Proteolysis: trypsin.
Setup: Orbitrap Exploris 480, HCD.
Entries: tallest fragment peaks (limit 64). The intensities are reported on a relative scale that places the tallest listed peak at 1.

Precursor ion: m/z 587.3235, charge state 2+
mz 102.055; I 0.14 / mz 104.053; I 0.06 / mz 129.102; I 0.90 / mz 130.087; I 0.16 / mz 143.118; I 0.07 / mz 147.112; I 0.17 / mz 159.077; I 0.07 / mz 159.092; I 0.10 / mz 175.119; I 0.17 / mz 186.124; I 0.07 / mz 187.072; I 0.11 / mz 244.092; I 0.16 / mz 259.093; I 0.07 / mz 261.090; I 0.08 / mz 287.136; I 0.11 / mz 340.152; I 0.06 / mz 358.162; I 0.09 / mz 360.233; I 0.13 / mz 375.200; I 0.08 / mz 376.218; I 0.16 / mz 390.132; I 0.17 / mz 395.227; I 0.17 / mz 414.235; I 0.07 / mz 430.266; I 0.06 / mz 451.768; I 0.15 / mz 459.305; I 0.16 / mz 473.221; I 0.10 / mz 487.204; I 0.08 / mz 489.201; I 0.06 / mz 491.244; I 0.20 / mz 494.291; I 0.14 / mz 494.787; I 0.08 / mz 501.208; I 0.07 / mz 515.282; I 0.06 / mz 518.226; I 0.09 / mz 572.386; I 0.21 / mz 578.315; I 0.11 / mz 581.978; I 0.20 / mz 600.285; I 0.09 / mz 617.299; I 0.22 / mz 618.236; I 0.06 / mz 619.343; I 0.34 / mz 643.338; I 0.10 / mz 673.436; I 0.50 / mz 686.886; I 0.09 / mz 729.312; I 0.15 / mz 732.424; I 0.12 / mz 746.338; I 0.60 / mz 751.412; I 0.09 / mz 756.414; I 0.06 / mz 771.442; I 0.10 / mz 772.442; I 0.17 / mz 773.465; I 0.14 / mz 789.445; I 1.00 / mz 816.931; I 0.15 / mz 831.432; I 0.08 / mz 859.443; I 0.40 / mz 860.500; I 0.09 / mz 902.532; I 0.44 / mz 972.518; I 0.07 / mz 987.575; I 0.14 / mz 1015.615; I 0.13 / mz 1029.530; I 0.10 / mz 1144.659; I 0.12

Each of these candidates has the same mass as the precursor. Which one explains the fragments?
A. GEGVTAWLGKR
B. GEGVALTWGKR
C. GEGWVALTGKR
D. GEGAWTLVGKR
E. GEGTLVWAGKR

D, peptide GEGAWTLVGKR.

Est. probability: 0.99
Assignments: 673.44 [y6]; 572.39 [y5]; 175.12 [y1]; 459.31 [y4]; 244.09 [b3]; 987.58 [y9]; 102.06 [E immonium]; 494.29 [y9^2]; 360.23 [y3]; 187.07 [b2]; 578.32 [prec-18^2]; 159.09 [W immonium]; 501.21 [b5]; 159.08 [a2]; 430.27 [y7^2]
Looks chimeric with: KMEEVEIIGIKDTQK (3+), giving 147.11 [y1]; 376.22 [y3]; 491.24 [y4]; 518.23 [b4]; 617.30 [b5]; 619.34 [y5]; 732.42 [y6]; 746.34 [b6]; 789.45 [y7]; 902.53 [y8]; 1015.62 [y9]; 1029.53 [b9]; 1144.66 [y10]